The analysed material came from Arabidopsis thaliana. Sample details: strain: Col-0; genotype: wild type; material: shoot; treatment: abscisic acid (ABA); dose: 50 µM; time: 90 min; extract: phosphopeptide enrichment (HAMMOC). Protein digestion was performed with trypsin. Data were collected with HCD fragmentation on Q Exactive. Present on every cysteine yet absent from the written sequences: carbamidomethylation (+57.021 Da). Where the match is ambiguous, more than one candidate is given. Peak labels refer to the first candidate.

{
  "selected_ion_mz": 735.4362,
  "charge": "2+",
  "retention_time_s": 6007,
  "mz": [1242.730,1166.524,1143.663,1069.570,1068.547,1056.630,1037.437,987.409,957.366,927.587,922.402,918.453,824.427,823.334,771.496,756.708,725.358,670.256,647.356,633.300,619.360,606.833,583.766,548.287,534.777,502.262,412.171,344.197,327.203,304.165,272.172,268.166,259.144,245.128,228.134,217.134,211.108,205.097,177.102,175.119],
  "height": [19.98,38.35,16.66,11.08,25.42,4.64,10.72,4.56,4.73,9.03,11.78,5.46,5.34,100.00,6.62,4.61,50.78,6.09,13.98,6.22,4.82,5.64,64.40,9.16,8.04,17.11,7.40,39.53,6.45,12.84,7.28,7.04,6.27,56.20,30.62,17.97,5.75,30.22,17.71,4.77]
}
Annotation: y7 771.50; y9 927.59; y10 1056.63; y11 1143.66; y12 1242.73; b2 228.13; b3 327.20; b2-NH3 211.11
Suggested sequence: VQVSEGVAVVELLK - 90%
Chemical formula: C66H116N16O21
Calculated monoisotopic mass: 1468.8501 Da
Bonds covered: 5 of 13
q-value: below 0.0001
Observed mass: 1468.858 Da